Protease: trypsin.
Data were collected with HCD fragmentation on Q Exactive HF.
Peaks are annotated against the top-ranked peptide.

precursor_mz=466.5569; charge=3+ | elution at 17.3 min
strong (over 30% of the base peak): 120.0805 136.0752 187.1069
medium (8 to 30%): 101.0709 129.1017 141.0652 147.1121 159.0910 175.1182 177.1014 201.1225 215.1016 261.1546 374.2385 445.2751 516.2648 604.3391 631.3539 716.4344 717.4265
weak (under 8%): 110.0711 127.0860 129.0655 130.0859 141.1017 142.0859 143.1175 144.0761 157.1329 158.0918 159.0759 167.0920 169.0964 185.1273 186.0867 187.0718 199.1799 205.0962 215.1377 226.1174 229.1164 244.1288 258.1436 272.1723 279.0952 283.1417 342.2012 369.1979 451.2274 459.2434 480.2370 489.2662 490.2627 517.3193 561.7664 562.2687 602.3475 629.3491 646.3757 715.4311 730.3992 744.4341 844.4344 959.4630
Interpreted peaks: a2 at 101.0709 | imm. H at 110.0711 | imm. F at 120.0805 | b2 at 129.0655 | imm. Y at 136.0752 | y1-NH3 at 158.0918 | y1 at 175.1182 | y2 at 369.1979 | y7++ at 480.2370 | y3 at 516.2648 | y8++ at 561.7664 | y8++ isotope at 562.2687 | y4 at 629.3491 | y5 at 730.3992 | y6 at 844.4344 | y7 at 959.4630
Possible peptides:
1. AGFYDNTIFH(+57.02)R, 0.90
Mods: carbamidomethylation on H10 | Chemical formula: C64H88N18O18 | Error: -2.5 ppm | Observed mass: 1396.649 Da | Order taken from the database: A1-G2